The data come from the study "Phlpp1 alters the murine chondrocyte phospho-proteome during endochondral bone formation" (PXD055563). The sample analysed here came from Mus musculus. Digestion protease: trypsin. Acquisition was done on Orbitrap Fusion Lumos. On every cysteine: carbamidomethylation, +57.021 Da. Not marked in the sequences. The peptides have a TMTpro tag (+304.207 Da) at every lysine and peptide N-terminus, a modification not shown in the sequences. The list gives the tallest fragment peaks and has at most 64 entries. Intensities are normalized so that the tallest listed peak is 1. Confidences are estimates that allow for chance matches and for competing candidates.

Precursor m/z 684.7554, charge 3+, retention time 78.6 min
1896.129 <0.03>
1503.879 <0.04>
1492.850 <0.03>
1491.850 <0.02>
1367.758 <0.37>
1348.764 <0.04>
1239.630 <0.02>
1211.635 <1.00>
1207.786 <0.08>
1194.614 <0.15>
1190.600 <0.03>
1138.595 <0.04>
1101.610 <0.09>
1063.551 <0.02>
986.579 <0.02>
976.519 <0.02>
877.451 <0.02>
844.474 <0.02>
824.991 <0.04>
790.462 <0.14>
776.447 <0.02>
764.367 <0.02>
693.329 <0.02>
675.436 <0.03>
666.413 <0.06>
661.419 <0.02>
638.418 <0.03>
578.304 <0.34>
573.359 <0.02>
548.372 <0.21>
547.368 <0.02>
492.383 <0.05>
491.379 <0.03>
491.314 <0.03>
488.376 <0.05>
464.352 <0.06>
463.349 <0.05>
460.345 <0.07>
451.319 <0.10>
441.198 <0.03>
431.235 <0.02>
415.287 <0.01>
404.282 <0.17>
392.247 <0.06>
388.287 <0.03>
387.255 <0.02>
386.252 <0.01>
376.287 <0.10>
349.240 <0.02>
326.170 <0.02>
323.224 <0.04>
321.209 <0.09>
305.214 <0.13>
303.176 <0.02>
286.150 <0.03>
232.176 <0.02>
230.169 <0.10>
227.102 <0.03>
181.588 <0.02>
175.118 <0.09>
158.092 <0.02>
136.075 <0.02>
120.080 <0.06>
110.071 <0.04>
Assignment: VPEVDIKDPK
Match confidence: high
Formula: C75[13C]21H161N15[15N]6O26
Precursor error: -0.2 ppm
Matched intensity: 16%
Backbone bonds with an ion: 4 of 9
Source protein: AHNAK nucleoprotein (Ahnak, E9Q616)
Location: 3558-3567
Stretches of unproven order: P2-D5, I6-D8
Peaks accounted for:
mz,ion
548.372,y(2)
404.282,b(1)
305.214,intact tag
451.319,y(1)
376.287,a(1)
824.991,y(9)++
844.474,b(5)
Likely also present: SVLADFQQR, charge 2, m/z 684.38; its peaks: y(1) 175.118, y(2) 303.176, y(3) 431.235, b(2) 491.314, y(4) 578.304, b(4) 675.436, y(5) 693.329, y(6) 764.367, b(5) 790.462, y(7) 877.451, y(8) 976.519